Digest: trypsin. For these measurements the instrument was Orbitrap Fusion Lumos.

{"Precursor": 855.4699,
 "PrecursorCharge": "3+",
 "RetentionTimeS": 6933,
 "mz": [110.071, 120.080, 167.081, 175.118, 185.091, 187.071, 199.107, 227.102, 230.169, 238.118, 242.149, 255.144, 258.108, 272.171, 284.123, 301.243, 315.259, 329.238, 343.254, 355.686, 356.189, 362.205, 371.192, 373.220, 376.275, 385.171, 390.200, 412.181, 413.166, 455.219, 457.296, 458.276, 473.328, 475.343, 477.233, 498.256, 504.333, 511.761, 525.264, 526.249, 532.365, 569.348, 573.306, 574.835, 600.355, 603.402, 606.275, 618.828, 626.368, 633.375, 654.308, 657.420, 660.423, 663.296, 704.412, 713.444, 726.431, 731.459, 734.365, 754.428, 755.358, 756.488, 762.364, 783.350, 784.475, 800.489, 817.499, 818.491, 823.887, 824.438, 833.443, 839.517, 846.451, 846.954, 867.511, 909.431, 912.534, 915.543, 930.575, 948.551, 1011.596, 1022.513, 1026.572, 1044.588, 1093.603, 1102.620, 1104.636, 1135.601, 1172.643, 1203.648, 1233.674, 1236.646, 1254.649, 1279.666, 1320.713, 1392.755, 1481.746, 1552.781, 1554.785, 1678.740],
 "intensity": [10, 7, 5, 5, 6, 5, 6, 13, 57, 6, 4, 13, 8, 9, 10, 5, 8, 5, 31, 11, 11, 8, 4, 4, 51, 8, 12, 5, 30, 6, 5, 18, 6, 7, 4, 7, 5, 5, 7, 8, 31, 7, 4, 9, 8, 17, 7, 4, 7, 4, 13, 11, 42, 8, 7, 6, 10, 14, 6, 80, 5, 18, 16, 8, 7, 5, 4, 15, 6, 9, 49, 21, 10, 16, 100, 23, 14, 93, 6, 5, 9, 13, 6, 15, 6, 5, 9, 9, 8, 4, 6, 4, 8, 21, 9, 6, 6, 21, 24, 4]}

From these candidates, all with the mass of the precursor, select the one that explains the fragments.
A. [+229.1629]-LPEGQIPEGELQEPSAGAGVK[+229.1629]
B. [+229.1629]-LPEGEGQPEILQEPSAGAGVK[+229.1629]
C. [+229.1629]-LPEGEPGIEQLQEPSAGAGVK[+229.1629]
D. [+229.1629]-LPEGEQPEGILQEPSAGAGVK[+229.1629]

The peptide is [+229.1629]-LPEGQIPEGELQEPSAGAGVK[+229.1629] (A).

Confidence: secure, 99%
Interpreted peaks: y1 +K[+229.1629] at 376.28 | y2 +V at 475.34 | y3 +G at 532.37 | y4 +A at 603.40 | y5 +G at 660.42 | y6 +A at 731.46 | y7 +S at 818.49 | y8 +P at 915.54 | y8++ at 458.28 | y9 +E at 1044.59 | y10 +Q at 1172.64 | b1 +[+229.1629]-L at 343.25 | b3 +PE at 569.35 | b4 +G at 626.37 | b5 +Q at 754.43 | b6 +I at 867.51 | b8 +PE at 1093.60 | b10 +GE at 1279.67 | b11 +L at 1392.76 | y9-H2O at 1026.57 | a1 at 315.26 | a5 at 726.43 | a6 at 839.52 | int PS-H2O at 167.08 | int PS at 185.09 | int EG at 187.07 | int PE-CO at 199.11 | int PE at 227.10 | int QI at 242.15 | int QE at 258.11 | int PEG at 284.12 | int ELQ at 371.19 | int EPSA at 385.17 | int PEGQ at 412.18 | int PEGE at 413.17 | int PEGQI at 525.26 | int PEGEL at 526.25 | int PEGELQ at 654.31 | whole tag at 230.17